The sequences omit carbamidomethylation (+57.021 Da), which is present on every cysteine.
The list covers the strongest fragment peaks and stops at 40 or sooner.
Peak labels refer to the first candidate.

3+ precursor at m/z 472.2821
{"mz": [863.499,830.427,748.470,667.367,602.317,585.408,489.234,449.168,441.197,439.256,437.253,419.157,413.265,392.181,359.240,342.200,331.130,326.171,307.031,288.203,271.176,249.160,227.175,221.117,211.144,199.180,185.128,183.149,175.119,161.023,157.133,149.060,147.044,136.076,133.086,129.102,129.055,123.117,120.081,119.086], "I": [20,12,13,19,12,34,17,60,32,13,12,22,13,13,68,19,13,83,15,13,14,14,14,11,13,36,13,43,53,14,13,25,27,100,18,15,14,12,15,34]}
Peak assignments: [(175.119, "y1 +R"), (288.203, "y2 +L"), (359.240, "y3 +A"), (585.408, "y5 +IL"), (748.470, "y6 +Y"), (863.499, "y7 +D"), (227.175, "b2 +IL"), (342.200, "b3 +D"), (439.256, "b4 +P"), (667.367, "b6 +ID"), (830.427, "b7 +Y"), (271.176, "y2-17"), (199.180, "a2"), (157.133, "internal LA-28"), (183.149, "internal PI-28"), (185.128, "internal LA"), (211.144, "internal PI"), (326.171, "internal LDP"), (392.181, "internal IDY"), (441.197, "internal DPID"), (489.234, "internal PIDY"), (602.317, "internal PIDYI"), (136.076, "immonium Y")]
Likeliest peptide: ILDPIDYILALR, secure, 99%
Modified residues: none
Monoisotopic mass: 1413.8232 Da
Precursor error: +0.9 ppm
Intensity explained: 67%
Bond coverage: 9 of 11
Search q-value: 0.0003
Source protein: PAS/PAC sensor protein (Cthe_0426, A3DCI5)
Order not shown by the fragments: none

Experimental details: Recorded for this sample: organism: SEM1b microbial consortium (Ruminiclostridium thermocellum, Coprothermobacter proteolyticus, Methanothermobacter thermautotrophicus and others); material: cells from culture; medium: spruce cellulose medium; time: 13 h. The enzyme used for digestion was trypsin. Setup: Q Exactive, HCD.